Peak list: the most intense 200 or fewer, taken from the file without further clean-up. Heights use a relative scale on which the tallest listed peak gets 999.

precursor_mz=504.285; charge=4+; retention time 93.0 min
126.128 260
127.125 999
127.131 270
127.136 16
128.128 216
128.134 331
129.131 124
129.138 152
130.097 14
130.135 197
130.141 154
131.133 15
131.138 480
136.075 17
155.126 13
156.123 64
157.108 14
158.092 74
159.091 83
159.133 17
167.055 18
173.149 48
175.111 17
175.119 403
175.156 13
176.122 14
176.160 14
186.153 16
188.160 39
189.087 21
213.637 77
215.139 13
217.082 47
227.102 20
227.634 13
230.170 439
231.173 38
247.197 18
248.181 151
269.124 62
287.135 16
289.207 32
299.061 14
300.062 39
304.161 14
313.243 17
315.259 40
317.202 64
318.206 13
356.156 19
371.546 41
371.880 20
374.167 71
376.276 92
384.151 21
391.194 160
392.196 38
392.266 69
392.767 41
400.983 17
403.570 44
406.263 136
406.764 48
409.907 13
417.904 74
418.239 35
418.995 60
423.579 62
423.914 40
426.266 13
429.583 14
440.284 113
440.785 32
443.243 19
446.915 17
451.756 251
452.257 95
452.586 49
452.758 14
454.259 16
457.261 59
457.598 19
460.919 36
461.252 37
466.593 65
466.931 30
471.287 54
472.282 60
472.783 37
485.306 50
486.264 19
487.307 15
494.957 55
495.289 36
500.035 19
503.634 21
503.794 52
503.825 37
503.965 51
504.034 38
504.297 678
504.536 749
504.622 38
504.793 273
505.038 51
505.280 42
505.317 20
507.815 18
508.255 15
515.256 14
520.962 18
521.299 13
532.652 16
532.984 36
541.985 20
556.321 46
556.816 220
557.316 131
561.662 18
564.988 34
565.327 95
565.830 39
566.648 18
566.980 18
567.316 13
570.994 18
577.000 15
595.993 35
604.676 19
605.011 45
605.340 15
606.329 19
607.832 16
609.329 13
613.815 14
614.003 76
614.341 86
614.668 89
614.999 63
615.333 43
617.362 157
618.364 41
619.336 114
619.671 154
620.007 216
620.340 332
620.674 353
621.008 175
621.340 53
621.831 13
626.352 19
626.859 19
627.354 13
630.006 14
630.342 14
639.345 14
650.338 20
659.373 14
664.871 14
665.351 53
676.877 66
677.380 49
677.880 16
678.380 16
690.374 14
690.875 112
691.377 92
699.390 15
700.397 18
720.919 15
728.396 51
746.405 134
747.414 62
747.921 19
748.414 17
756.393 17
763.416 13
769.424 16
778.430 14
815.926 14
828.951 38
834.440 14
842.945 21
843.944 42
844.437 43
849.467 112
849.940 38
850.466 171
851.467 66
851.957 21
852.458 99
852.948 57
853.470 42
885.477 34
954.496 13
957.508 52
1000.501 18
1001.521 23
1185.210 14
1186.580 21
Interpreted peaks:
* 175.119 = y1
* 304.161 = y2
* 391.194 = y3
* 617.362 = y5
* 746.405 = y6
* 451.756 = y7++
* 520.962 = y10+++
* 849.467 = y11++
* 566.648 = y11+++
* 317.202 = b1
* 454.259 = b2
* 227.634 = b2++
* 406.263 = b3++
* 556.816 = b5++
* 371.546 = b5+++
* 423.579 = b6+++
* 699.390 = b7++
* 466.593 = b7+++
* 541.985 = b9+++
* 570.994 = b10+++
* 614.003 = b11+++
* 157.108 = y1-H2O
* 158.092 = y1-NH3
* 287.135 = y2-NH3
* 374.167 = y3-NH3
* 486.264 = y4-H2O
* 728.396 = y6-H2O
* 885.477 = y7-NH3
* 443.243 = y7-NH3++
* 1000.501 = y8-NH3
* 1186.580 = y9-NH3
* 626.352 = b6-NH3++
* 690.875 = b7-NH3++
* 289.207 = a1
* 426.266 = a2
* 659.373 = internal-K[+229.1629]WD
* 159.091 = imm. W
* 230.170 = intact tag
* 126.128 = tag reporter
* 127.125 = tag reporter
* 127.131 = tag reporter
* 127.136 = tag reporter
* 128.128 = tag reporter
* 128.134 = tag reporter
* 129.131 = tag reporter
* 129.138 = tag reporter
* 130.135 = tag reporter
* 130.141 = tag reporter
* 131.133 = tag reporter
* 131.138 = tag reporter
* 176.122 = y1 13C
* 231.173 = intact tag 13C
* 318.206 = b1 13C
* 371.880 = b5+++ 13C
* 392.196 = y3 13C
* 406.764 = b3++ 13C
* 423.914 = b6+++ 13C
* 452.257 = y7++ 13C
* 452.758 = y7++ 13C2
* 466.931 = b7+++ 13C
* 521.299 = y10+++ 13C
* 557.316 = b5++ 13C
* 566.980 = y11+++ 13C
* 567.316 = y11+++ 13C2
* 614.341 = b11+++ 13C
* 618.364 = y5 13C
* 626.859 = b6-NH3++ 13C
* 691.377 = b7-NH3++ 13C
* 747.414 = y6 13C
* 748.414 = y6 13C2
Ranking:
* [+229.1629]-SHK[+229.1629]WDRELISER (confidence 0.99)
Intensity explained: 49%
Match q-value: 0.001
Neutral mass: 2013.111 Da
Stretches of unproven order: W4-D5

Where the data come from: Organism of origin: Homo sapiens. Sample details: material: lung tissue; clinical group: never-smoker lung adenocarcinoma without EGFR or ALK alteration; extract: tryptic peptides, high-pH reversed-phase fraction, global proteome; fraction: 2. Protease for the digest: trypsin. For these measurements the instrument was Q Exactive and fragmentation was done by HCD.